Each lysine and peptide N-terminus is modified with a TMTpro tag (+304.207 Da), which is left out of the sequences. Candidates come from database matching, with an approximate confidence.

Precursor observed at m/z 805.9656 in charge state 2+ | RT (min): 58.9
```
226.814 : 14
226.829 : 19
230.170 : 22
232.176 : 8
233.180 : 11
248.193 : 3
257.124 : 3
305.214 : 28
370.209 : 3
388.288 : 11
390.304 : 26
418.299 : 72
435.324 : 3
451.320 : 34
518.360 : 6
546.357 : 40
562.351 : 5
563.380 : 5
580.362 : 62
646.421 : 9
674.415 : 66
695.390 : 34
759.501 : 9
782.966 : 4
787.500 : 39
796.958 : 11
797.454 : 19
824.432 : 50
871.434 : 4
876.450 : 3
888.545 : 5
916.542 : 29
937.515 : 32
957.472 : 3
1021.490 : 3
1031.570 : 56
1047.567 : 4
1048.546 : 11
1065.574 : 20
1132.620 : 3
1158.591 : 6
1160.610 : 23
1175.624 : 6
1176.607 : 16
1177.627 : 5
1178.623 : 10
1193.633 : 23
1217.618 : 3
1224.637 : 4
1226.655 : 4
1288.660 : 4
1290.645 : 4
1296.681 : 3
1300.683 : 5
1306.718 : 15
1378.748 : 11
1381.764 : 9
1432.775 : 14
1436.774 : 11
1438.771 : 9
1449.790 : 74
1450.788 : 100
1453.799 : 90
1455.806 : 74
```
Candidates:
* LQQIEDEK [99%]
Elemental formula: C58[13C]14H121N13[15N]4O23
Calculated mass: 1609.9172 Da
Precursor error: -0.4 ppm
Matched intensity: 57%
Protein match: Peptide chain release factor 1 (prfA, Q6MRK9)
Protein positions: 276-283
Taxon: Bdellovibrio bacteriovorus
Precursor neutral mass: 1609.917 Da
Residues the ladder does not order: none
Fragment annotation:
418.30: b1
674.42: b3
580.36: y2
1031.57: b6
824.43: y4
546.36: b2
787.50: b4
695.39: y3
451.32: y1
937.52: y5
916.54: b5
305.21: cleaved tag
390.30: a1
1160.61: b7
1193.63: y7
1065.57: y6
797.45: parent-NH3^2
1176.61: y7-NH3
796.96: parent-H2O^2
1048.55: y6-NH3
646.42: a3
759.50: a4
518.36: a2
1175.62: y7-H2O
562.35: y2-H2O
888.55: a5
1047.57: y6-H2O
370.21: int. QQI
257.12: int. QQ
1132.62: a7

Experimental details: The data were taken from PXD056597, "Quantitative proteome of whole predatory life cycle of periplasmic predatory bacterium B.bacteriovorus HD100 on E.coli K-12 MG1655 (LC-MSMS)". Organism(s): Bdellovibrio bacteriovorus HD100. Experimental condition: strain: HD100 and K-12 MG1655; material: cell pellet; genotype: wild type; medium: Ca/HEPES buffer. Enzyme used for proteolysis: trypsin. Measured on Orbitrap Fusion Lumos.